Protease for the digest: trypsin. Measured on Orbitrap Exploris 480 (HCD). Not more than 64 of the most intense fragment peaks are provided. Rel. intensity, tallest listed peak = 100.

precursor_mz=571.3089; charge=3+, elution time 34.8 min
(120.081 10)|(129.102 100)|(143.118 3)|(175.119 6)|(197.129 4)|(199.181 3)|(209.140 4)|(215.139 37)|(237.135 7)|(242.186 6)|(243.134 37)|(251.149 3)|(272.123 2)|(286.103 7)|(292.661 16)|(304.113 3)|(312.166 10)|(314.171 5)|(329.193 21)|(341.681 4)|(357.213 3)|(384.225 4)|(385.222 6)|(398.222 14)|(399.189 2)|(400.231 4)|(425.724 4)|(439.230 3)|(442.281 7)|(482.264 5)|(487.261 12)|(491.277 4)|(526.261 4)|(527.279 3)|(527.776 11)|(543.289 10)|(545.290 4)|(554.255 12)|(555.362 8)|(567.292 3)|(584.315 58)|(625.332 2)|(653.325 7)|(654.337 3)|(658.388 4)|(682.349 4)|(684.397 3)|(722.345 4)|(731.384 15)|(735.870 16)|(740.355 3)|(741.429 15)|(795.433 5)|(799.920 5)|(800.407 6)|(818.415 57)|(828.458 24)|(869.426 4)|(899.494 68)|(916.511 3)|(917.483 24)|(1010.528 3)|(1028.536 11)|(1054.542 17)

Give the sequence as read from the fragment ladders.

The precursor at m/z 571.3089 with charge 3+ has a neutral mass of 1710.905 Da.

The y ions, taken from the C-terminus, build up from water plus a proton (19.018):
y1 175.119: +156.101 = R
y3 329.193: +154.074 = possibly G + P
y4 400.231: +71.038 = A
y5 487.261: +87.030 = S
y6 584.315: +97.054 = P
y7 731.384: +147.069 = F
y8 818.415: +87.031 = S
y9 917.483: +99.068 = V
y10 1054.542: +137.059 = H
Spacing between the final y ion and MH+: 657.37 = an open gap

b ladder, read from the N-terminal end, beginning with a proton (1.007):
b2 242.186: +241.179 = possibly K + L/I
b3 357.213: +115.027 = D
b5 545.290: +188.077 = possibly G + M, or S + T
b7 795.433: +250.143 = possibly H + L/I

Given the precursor mass, the b ion at 545.290 and the y ion at 1054.542 break bonds that are 113.09 apart: L/I

That gives <gap 241.179>D<gap 188.077>LHVSFPSA<gap 154.074>R; these steps do not settle the rest. Any L could be I.

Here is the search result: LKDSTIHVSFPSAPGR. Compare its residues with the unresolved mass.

The gap of 241.179 is LK, calculated 241.179.
The gap of 188.077 is ST, calculated 188.080.
The gap of 154.074 is PG, calculated 154.074.
Peptide mass: 1710.905 Da (calculated).

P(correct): 99%
Marked peaks:
m/z 175.12: y1
m/z 329.19: y3
m/z 400.23: y4
m/z 487.26: y5
m/z 584.32: y6
m/z 292.66: y6²⁺
m/z 731.38: y7
m/z 818.42: y8
m/z 917.48: y9
m/z 1054.54: y10
m/z 527.78: y10²⁺
m/z 735.87: y14²⁺
m/z 799.92: y15²⁺
m/z 242.19: b2
m/z 357.21: b3
m/z 545.29: b5
m/z 795.43: b7
m/z 398.22: b7²⁺
m/z 312.17: y3-NH3
m/z 567.29: y6-NH3
m/z 800.41: y8-H2O
m/z 527.28: b5-H2O
m/z 482.26: b9-H2O²⁺
m/z 197.13: TI-H2O internal
m/z 209.14: HV-CO internal
m/z 215.14: TI internal
m/z 237.14: HV internal
m/z 251.15: IH internal
m/z 286.10: DST-H2O internal
m/z 304.11: DST internal
m/z 439.23: STIH internal
m/z 120.08: Imm-F